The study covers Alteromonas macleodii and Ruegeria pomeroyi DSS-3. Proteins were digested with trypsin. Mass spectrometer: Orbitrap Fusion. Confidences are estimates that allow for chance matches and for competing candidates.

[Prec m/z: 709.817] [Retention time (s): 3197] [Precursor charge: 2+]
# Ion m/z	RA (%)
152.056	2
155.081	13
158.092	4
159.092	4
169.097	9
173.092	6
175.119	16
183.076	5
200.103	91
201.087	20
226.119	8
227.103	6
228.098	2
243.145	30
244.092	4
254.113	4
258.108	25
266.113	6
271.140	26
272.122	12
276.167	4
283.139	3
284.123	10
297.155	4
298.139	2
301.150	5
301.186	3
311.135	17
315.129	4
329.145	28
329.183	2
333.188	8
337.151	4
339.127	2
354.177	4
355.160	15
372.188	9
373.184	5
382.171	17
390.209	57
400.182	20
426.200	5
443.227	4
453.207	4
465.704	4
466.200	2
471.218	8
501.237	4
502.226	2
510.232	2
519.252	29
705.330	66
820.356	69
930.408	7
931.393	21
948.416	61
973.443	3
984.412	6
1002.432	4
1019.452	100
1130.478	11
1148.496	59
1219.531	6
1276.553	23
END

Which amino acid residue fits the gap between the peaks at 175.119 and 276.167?
The difference is 101.048, which corresponds to threonine (T), residue mass 101.048.

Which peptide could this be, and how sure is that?
AAGAEAQDWEGGTR (confidence 99%)

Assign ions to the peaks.
158.09: y1-NH3 | 159.09: imm(W) | 173.09: AE-CO internal | 175.12: y1 | 183.08: AE-H2O internal | 200.10: b3 | 201.09: AE internal | 243.15: a4 | 244.09: QD internal | 254.11: AEA-H2O internal | 258.11: GAE internal | 271.14: b4 | 272.12: AEA internal | 276.17: y2 | 311.14: EAQ-H2O internal | 315.13: AQD internal | 329.15: EAQ internal | 333.19: y3 | 372.19: a5 | 373.18: y4-NH3 | 382.17: b5-H2O | 390.21: y4 | 400.18: b5 | 443.23: a6 | 453.21: b6-H2O | 465.70: y8-H2O++ | 466.20: y8-NH3++ | 471.22: b6 | 501.24: y5-H2O | 502.23: y5-NH3 | 510.23: y9++ | 519.25: y5 | 705.33: y6 | 820.36: y7 | 930.41: y8-H2O | 931.39: y8-NH3 | 948.42: y8 | 1002.43: y9-NH3 | 1019.45: y9 | 1130.48: y10-H2O | 1148.50: y10 | 1219.53: y11 | 1276.55: y12

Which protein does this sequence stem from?
VWA domain containing CoxE-like family protein (SPO2644, Q5LQ52, Ruegeria pomeroyi), residues 292 to 305.

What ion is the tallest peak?
That peak, m/z 1019.452, is y9: the last 9 residues (AQDWEGGTR), charge 1+.